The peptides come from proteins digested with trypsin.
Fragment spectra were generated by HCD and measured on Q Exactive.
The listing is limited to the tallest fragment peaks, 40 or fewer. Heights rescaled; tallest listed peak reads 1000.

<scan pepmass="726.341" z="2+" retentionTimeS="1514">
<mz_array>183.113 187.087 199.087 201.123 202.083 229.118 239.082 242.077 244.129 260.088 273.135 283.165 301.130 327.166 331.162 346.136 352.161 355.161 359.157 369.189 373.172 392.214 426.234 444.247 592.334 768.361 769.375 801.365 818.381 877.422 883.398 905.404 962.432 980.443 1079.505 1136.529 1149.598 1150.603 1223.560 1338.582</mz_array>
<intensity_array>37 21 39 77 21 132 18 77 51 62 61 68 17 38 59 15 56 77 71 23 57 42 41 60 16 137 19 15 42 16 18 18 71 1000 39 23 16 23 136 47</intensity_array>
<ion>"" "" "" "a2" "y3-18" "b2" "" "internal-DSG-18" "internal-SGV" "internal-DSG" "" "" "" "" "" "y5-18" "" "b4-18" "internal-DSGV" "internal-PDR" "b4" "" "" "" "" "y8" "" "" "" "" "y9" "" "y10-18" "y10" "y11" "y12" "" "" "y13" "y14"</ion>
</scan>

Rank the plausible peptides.
* LDSGVPDRFTGSGSG - confident

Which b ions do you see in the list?
b2 and b4.

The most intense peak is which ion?
m/z: 980.443 | Ion: y10 | Description: the last 10 residues (PDRFTGSGSG), charge 1+

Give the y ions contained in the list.
y8, y9, y10, y11, y12, y13 and y14.